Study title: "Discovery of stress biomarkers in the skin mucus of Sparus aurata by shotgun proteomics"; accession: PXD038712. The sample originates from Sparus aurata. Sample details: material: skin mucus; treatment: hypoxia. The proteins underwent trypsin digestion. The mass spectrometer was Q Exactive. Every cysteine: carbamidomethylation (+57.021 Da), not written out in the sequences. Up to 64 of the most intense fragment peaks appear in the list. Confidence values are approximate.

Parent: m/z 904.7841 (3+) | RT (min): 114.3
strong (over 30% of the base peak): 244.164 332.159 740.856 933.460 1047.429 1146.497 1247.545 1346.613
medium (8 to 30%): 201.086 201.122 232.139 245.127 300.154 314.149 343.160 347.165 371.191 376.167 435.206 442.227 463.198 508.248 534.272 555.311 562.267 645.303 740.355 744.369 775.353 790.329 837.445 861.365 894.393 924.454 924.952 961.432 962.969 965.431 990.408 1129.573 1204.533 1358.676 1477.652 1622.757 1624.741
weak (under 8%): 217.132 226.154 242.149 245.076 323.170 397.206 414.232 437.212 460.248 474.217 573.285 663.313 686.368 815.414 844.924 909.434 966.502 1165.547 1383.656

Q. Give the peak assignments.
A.
244.164 → y2 +PK
474.217 → y4 +DD
573.285 → y5 +V
686.368 → y6 +L
815.414 → y7 +E
1129.573 → y10 +NSL
1358.676 → y12 +TQ
933.460 → y17++
201.086 → b2 +AE
300.154 → b3 +V
371.191 → b4 +A
442.227 → b5 +A
555.311 → b6 +I
226.154 → y2-H2O
924.454 → y17-H2O++
924.952 → y17-NH3++
414.232 → a5
242.149 → VAA internal
323.170 → PPQ internal
437.212 → PPQN internal
508.248 → PPQNA internal

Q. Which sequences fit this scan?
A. AEVAAIYEPPQNATQNSLELVDDPK (0.99)